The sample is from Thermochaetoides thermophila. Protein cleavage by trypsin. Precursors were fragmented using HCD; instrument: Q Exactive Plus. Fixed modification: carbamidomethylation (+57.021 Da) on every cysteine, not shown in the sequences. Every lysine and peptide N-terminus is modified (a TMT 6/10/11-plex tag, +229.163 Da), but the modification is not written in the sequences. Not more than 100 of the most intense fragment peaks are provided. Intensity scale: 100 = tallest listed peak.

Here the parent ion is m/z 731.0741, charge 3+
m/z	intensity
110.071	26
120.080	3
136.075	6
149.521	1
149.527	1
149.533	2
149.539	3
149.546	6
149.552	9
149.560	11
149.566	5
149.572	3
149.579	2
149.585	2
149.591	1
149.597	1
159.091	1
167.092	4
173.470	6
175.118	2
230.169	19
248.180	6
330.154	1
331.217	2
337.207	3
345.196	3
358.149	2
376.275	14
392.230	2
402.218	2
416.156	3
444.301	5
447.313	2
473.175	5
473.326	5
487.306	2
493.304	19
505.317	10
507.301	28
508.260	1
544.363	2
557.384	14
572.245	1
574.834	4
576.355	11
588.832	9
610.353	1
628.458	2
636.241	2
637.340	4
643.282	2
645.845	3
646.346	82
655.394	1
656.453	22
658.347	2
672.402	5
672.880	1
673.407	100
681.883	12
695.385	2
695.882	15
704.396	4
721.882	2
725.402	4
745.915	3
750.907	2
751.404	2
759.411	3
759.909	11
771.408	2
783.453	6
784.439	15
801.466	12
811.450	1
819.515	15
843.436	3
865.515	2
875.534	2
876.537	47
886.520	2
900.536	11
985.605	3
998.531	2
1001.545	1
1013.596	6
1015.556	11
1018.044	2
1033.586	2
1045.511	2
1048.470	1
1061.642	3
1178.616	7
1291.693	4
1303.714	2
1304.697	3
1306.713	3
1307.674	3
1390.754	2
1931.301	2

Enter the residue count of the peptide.
It contains 15 residues.

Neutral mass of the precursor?
2190.200 Da, found by subtracting 1.00728 from the m/z and multiplying the difference by 3.

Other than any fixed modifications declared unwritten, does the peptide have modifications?
No modification to report.

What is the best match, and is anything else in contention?
TILVYGHYDVQPAEK, 99%

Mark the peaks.
- y1, 376.275
- y2, 505.317
- y3, 576.355
- y4, 673.407
- y4++, 337.207
- y5, 801.466
- y6, 900.536
- y7, 1015.556
- y8, 1178.616
- y9++, 658.347
- b1, 331.217
- b2, 444.301
- b3, 557.384
- b4, 656.453
- b5, 819.515
- b6, 876.537
- b7, 1013.596
- b7++, 507.301
- b8++, 588.832
- b9, 1291.693
- b9++, 646.346
- b10, 1390.754
- b10++, 695.882
- b11++, 759.909
- y2-H2O, 487.306
- y4-H2O, 655.394
- y5-H2O, 783.453
- y5-NH3, 784.439
- y5-H2O++, 392.230
- y7-NH3, 998.531
- b9-H2O++, 637.340
- b11-H2O++, 750.907
- a4, 628.458
- a7, 985.605
- precursor-NH3+++, 725.402
- internal-YGH, 358.149
- internal-HYD, 416.156
- internal-GHYD, 473.175
- imm. H, 110.071
- imm. Y, 136.075
- intact tag, 230.169
- b11-H2O++ M+1, 751.404

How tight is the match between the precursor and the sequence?
With a calculated m/z of 731.0770, the error comes to -3.9 ppm.

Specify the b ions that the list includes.
b1, b2, b3, b4, b5, b6, b7, b8, b9, b10 and b11.

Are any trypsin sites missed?
No.